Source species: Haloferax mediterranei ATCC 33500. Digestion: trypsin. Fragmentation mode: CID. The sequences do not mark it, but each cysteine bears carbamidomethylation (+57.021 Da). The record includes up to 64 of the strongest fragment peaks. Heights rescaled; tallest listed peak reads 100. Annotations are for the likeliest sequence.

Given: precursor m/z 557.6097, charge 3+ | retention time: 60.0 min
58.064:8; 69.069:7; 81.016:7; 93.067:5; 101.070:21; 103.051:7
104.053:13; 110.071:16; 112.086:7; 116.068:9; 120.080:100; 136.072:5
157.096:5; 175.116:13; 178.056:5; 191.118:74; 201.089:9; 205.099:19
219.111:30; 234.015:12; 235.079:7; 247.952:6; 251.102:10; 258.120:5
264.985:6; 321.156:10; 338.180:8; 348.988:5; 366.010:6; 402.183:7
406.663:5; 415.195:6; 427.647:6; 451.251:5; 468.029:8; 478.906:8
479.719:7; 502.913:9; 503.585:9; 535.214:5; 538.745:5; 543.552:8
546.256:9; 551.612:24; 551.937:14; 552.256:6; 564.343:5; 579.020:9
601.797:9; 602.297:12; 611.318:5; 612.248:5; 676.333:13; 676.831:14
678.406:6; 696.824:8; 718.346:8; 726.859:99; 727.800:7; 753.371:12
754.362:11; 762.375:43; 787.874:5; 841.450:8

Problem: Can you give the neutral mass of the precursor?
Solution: Multiplying (m/z − 1.00728) by 3 gives a neutral mass of 1669.807 Da.

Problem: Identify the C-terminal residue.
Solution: Arginine, i.e. R.

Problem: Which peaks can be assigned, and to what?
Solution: 175.116 (y1), 338.180 (y2), 564.343 (y4), 678.406 (y5), 841.450 (y6), 676.333 (y10++), 726.859 (y11++), 762.375 (y12++), 219.111 (b2), 321.156 (y2-NH3), 602.297 (y9-NH3++), 718.346 (y11-NH3++), 753.371 (y12-H2O++), 191.118 (a2), 551.612 (p-H2O+++), 551.937 (p-NH3+++), 101.070 (immonium Q), 104.053 (immonium M), 110.071 (immonium H), 112.086 (immonium R-NH3), 120.080 (immonium F), 136.072 (immonium Y), 676.831 (y10++ iso1)

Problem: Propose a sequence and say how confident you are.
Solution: FATMQNHYNLLYR
Match confidence: firm, 99%

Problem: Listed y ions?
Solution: y1, y2, y4, y5, y6, y10, y11 and y12.

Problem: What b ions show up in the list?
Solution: b2.